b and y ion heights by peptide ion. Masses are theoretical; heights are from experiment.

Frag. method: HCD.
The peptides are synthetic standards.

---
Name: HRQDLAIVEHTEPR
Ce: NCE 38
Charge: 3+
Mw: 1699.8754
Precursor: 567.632
peak_list:
  175.1190: 31.8  # y1
  269.1300: 60.4  # b4(2+)
  272.1717: 100.0  # y2
  294.1673: 6.2  # b2
  320.1641: 25.2  # y5(2+)
  325.6721: 30.3  # b5(2+)
  361.1906: 69.8  # b6(2+)
  384.6854: 5.1  # y6(2+)
  401.2143: 6.8  # y3
  417.7327: 20.2  # b7(2+)
  434.2196: 5.5  # y7(2+)
  467.2669: 4.5  # b8(2+)
  502.2620: 44.6  # y4
  526.2802: 9.8  # y9(2+)
  531.7881: 5.9  # b9(2+)
  537.2528: 25.3  # b4
  639.3209: 55.8  # y5
  640.3357: 16.7  # y11(2+)
  650.3369: 17.3  # b5
  704.3650: 7.8  # y12(2+)
  715.3628: 4.0  # b12(2+)
  721.3740: 82.9  # b6
  768.3635: 49.0  # y6
  834.4581: 36.4  # b7
  867.4319: 31.0  # y7
  933.5265: 10.6  # b8
  980.5160: 8.4  # y8
  1051.5531: 3.6  # y9
  1062.5691: 22.4  # b9

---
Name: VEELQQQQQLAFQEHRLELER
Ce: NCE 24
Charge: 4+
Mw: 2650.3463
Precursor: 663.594
peak_list:
  175.1190: 4.5  # y1
  229.1183: 82.5  # b2
  358.1609: 42.2  # b3
  403.8827: 0.6  # y9(3+)
  408.2403: 1.9  # y6(2+)
  417.2456: 2.0  # y3
  452.9055: 3.8  # y10(3+)
  471.2449: 19.2  # b4
  476.5845: 4.3  # y11(3+)
  476.7698: 7.5  # y7(2+)
  514.2792: 5.1  # y12(3+)
  541.2911: 4.2  # y8(2+)
  546.2882: 3.1  # y4
  556.9654: 3.5  # y13(3+)
  599.3035: 19.4  # b5
  599.6516: 6.8  # y14(3+)
  605.3204: 10.9  # y9(2+)
  642.3378: 10.7  # y15(3+)
  678.8546: 44.4  # y10(2+)
  685.0240: 24.9  # y16(3+)
  714.3731: 100.0  # y11(2+)
  727.3621: 9.9  # b6
  727.7101: 35.0  # y17(3+)
  765.4048: 32.3  # y18(3+)
  770.9152: 69.1  # y12(2+)
  808.4191: 55.7  # y19(3+)
  826.4188: 7.2  # b20(3+)
  834.9445: 54.2  # y13(2+)
  851.4332: 16.9  # y20(3+)
  855.4207: 8.0  # b7
  898.9738: 27.5  # y14(2+)
  963.0031: 14.0  # y15(2+)
  983.4792: 4.0  # b8
  1027.0323: 12.2  # y16(2+)
  1091.0616: 3.3  # y17(2+)
  1111.5378: 3.9  # b9
  1147.6036: 0.8  # y18(2+)

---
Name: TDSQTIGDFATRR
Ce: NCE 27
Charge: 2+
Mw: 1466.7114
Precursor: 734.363
peak_list:
  175.1190: 5.4  # y1
  217.0819: 1.1  # b2
  304.1139: 0.5  # b3
  432.1725: 1.7  # b4
  468.2565: 0.6  # y8(2+)
  503.3049: 0.4  # y4
  518.7803: 2.0  # y9(2+)
  533.2202: 2.8  # b5
  582.8096: 0.7  # y10(2+)
  626.3256: 100.0  # y11(2+)
  646.3043: 3.1  # b6
  647.3071: 0.4  # b12(2+)
  650.3733: 21.1  # y5
  683.8391: 0.6  # y12(2+)
  818.3527: 7.1  # b8
  822.4217: 2.0  # y7
  935.5057: 0.5  # y8
  1293.6069: 2.5  # b12

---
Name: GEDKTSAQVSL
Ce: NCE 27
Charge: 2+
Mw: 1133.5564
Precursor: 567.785
peak_list:
  132.1019: 15.3  # y1
  187.0713: 9.7  # b2
  219.1339: 100.0  # y2
  302.0983: 1.9  # b3
  318.2024: 10.2  # y3
  345.1587: 1.2  # b7(2+)
  409.1880: 26.6  # b8(2+)
  430.1932: 4.9  # b4
  446.2609: 2.4  # y4
  458.7222: 17.4  # b9(2+)
  502.2382: 24.8  # b10(2+)
  517.2980: 1.0  # y5
  531.2409: 3.5  # b5
  604.3301: 0.4  # y6
  618.2729: 4.2  # b6
  689.3101: 11.7  # b7
  705.3777: 0.5  # y7
  817.3687: 59.3  # b8
  833.4727: 1.1  # y8
  916.4371: 43.8  # b9
  948.4996: 3.9  # y9
  1003.4691: 6.1  # b10

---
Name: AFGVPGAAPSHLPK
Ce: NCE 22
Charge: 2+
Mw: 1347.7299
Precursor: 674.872
peak_list:
  147.1128: 0.3  # y1
  219.1128: 4.8  # b2
  244.1656: 3.5  # y2
  276.1343: 19.4  # b3
  357.2496: 0.6  # y3
  375.2027: 34.4  # b4
  472.2554: 1.2  # b5
  487.7745: 71.3  # y10(2+)
  529.2769: 0.4  # b6
  537.3087: 2.2  # y11(2+)
  565.8195: 4.6  # y12(2+)
  600.3140: 1.6  # b7
  639.3537: 0.8  # y13(2+)
  671.3511: 2.1  # b8
  678.3933: 5.4  # y6
  749.4304: 2.6  # y7
  820.4676: 0.7  # y8
  877.4890: 2.1  # y9
  974.5418: 100.0  # y10
  992.4948: 0.4  # b11
  1105.5789: 2.1  # b12
  1130.6317: 1.1  # y12

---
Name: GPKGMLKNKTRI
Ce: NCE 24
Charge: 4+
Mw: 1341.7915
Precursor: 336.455
peak_list:
  132.1019: 2.3  # y1
  155.0815: 8.7  # b2
  195.1290: 6.5  # y3(2+)
  236.1228: 2.7  # b5(2+)
  259.1765: 2.9  # y4(2+)
  283.1765: 5.6  # b3
  288.2030: 17.9  # y2
  291.5274: 15.9  # y7(3+)
  316.1979: 15.6  # y5(2+)
  318.8566: 4.1  # b9(3+)
  340.1979: 10.5  # b4
  352.5392: 4.9  # b10(3+)
  354.2147: 10.0  # y9(3+)
  380.2454: 100.0  # y6(2+)
  389.2507: 46.8  # y3
  396.9130: 41.0  # y10(3+)
  404.5729: 11.2  # b11(3+)
  413.7338: 7.0  # b8(2+)
  429.2639: 63.0  # y11(3+)
  436.7874: 98.1  # y7(2+)
  471.2384: 45.5  # b5
  477.7813: 13.0  # b9(2+)
  502.3077: 6.7  # y8(2+)
  517.3456: 12.2  # y4
  530.8184: 33.4  # y9(2+)
  584.3225: 12.7  # b6
  594.8659: 7.7  # y10(2+)
  631.3886: 43.2  # y5
  712.4174: 3.5  # b7
  759.4835: 2.4  # y6

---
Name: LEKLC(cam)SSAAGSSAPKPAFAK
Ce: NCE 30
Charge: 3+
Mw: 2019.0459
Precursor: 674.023
peak_list:
  147.1128: 38.0  # y1
  218.1499: 19.7  # y2
  243.1339: 24.7  # b2
  365.2183: 6.8  # y3
  371.2289: 23.0  # b3
  379.7316: 27.8  # y7(2+)
  415.2502: 12.8  # y8(2+)
  458.7662: 13.5  # y9(2+)
  484.3130: 46.1  # b4
  502.2822: 9.4  # y10(2+)
  530.7929: 6.8  # y11(2+)
  533.3082: 44.1  # y5
  566.3115: 17.9  # y12(2+)
  645.3461: 18.0  # y14(2+)
  688.8621: 38.6  # y15(2+)
  758.4559: 100.0  # y7
  768.8774: 93.7  # y16(2+)
  818.4077: 19.0  # b7
  825.4194: 71.6  # y17(2+)
  829.4930: 15.9  # y8
  889.4669: 60.4  # y18(2+)
  916.5251: 21.1  # y9
  937.4775: 16.4  # b19(2+)
  1003.5571: 10.5  # y10
  1060.5786: 31.9  # y11
  1131.6157: 15.0  # y12

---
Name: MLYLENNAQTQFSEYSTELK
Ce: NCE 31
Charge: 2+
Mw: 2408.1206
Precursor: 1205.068
peak_list:
  147.1128: 14.2  # y1
  245.1318: 100.0  # b2
  260.1969: 31.5  # y2
  389.2395: 15.9  # y3
  408.1952: 89.5  # b3
  490.2871: 32.0  # y4
  521.2792: 12.8  # b4
  577.3192: 57.4  # y5
  650.3218: 11.5  # b5
  740.3825: 55.2  # y6
  764.3647: 4.8  # b6
  869.4251: 24.9  # y7
  949.4448: 15.4  # b8
  956.4571: 57.8  # y8
  1077.5034: 5.4  # b9
  1103.5255: 60.5  # y9
  1231.5841: 30.3  # y10
  1332.6318: 64.9  # y11
  1460.6903: 41.9  # y12
  1531.7275: 28.6  # y13
  1645.7704: 13.8  # y14
  1759.8134: 22.3  # y15
  1888.8560: 8.4  # y16

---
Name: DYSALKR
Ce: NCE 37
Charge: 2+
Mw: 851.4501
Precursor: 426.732
peak_list:
  175.1190: 100.0  # y1
  303.2139: 13.6  # y2
  416.2980: 16.3  # y3
  487.3351: 27.2  # y4
  574.3671: 70.4  # y5

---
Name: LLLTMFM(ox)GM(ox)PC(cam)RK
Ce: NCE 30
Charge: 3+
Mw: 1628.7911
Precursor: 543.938
peak_list:
  147.1128: 41.8  # y1
  227.1754: 82.4  # b2
  529.7327: 27.8  # y8(2+)
  560.2973: 37.1  # y4
  595.2529: 33.1  # y9(2+)
  645.7767: 79.2  # y10(2+)
  702.3187: 100.0  # y11(2+)
  758.8608: 25.9  # y12(2+)
  764.3542: 18.0  # y6
  1058.4580: 14.9  # y8

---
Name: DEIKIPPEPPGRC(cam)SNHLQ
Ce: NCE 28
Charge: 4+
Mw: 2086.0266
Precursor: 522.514
peak_list:
  147.0764: 18.1  # y1
  245.0768: 15.0  # b2
  260.1605: 3.9  # y2
  348.7000: 12.5  # b6(2+)
  358.1609: 4.6  # b3
  389.1892: 20.0  # y10(3+)
  397.2194: 3.8  # y3
  397.2263: 3.8  # b7(2+)
  464.5544: 1.6  # y12(3+)
  486.2558: 4.9  # b4
  496.9053: 15.8  # y13(3+)
  511.2623: 2.6  # y4
  534.7538: 30.5  # y9(2+)
  577.2983: 2.3  # y15(3+)
  583.2802: 100.0  # y10(2+)
  599.3399: 20.9  # b5
  614.9930: 3.4  # y16(3+)
  647.8015: 4.0  # y11(2+)
  696.3279: 7.6  # y12(2+)
  696.3926: 9.1  # b6
  744.8542: 15.6  # y13(2+)
  801.3963: 2.8  # y14(2+)
  922.4880: 6.2  # b8

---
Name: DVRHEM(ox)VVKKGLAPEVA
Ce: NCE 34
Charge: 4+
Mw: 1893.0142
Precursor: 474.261
peak_list:
  189.1234: 28.1  # y2
  215.1026: 2.0  # b2
  254.6350: 4.3  # b4(2+)
  319.1562: 22.1  # b5(2+)
  371.2037: 9.2  # b3
  392.6740: 71.2  # b6(2+)
  442.2082: 36.8  # b7(2+)
  470.2625: 4.4  # b12(3+)
  491.7424: 9.1  # b8(2+)
  493.9415: 56.6  # b13(3+)
  508.2627: 21.9  # b4
  526.2925: 58.1  # b14(3+)
  555.7899: 2.7  # b9(2+)
  560.6469: 20.8  # y15(3+)
  569.3066: 100.0  # b15(3+)
  593.6697: 5.4  # y16(3+)
  602.3295: 14.3  # b16(3+)
  619.8373: 2.9  # b10(2+)
  637.3052: 12.2  # b5
  648.3481: 5.0  # b11(2+)
  704.8901: 7.4  # b12(2+)
  740.4086: 44.9  # b13(2+)
  784.3406: 3.0  # b6
  788.9351: 2.4  # b14(2+)
  853.4564: 20.0  # b15(2+)
  883.4091: 5.9  # b7
  982.4775: 8.8  # b8

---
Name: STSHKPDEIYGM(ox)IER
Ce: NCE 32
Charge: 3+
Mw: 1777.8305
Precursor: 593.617
peak_list:
  175.1190: 16.0  # y1
  189.0870: 18.8  # b2
  282.6441: 2.2  # y4(2+)
  304.1616: 8.7  # y2
  311.1549: 1.2  # y5(2+)
  377.1799: 13.2  # b7(2+)
  392.6866: 21.6  # y6(2+)
  413.1779: 12.7  # b4
  417.2456: 15.4  # y3
  441.7012: 25.9  # b8(2+)
  449.2286: 2.6  # y7(2+)
  498.2433: 22.2  # b9(2+)
  541.2729: 25.3  # b5
  564.2810: 14.8  # y4
  571.2634: 1.3  # y9(2+)
  579.7749: 5.1  # b10(2+)
  608.2856: 3.6  # b11(2+)
  619.7897: 2.5  # y10(2+)
  621.3025: 96.1  # y5
  681.8033: 1.5  # b12(2+)
  683.8372: 11.9  # y11(2+)
  752.3666: 4.5  # y12(2+)
  753.3526: 7.2  # b7
  784.3658: 100.0  # y6
  795.8827: 10.2  # y13(2+)
  846.4065: 1.9  # y14(2+)
  882.3952: 37.9  # b8
  897.4499: 10.4  # y7
  995.4792: 22.8  # b9
  1026.4924: 5.5  # y8
  1141.5194: 1.6  # y9
  1158.5426: 1.5  # b10
  1238.5721: 20.1  # y10
  1366.6671: 1.3  # y11

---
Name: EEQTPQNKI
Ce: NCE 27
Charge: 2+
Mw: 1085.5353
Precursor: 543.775
peak_list:
  132.1019: 3.0  # y1
  259.0925: 9.9  # b2
  260.1969: 7.4  # y2
  300.1792: 7.1  # y5(2+)
  374.2398: 12.3  # y3
  387.1510: 6.8  # b3
  414.7323: 4.0  # y7(2+)
  478.2276: 1.3  # b8(2+)
  479.2536: 2.0  # y8(2+)
  488.1987: 7.4  # b4
  502.2984: 3.3  # y4
  599.3511: 100.0  # y5
  700.3988: 30.4  # y6
  828.4574: 15.2  # y7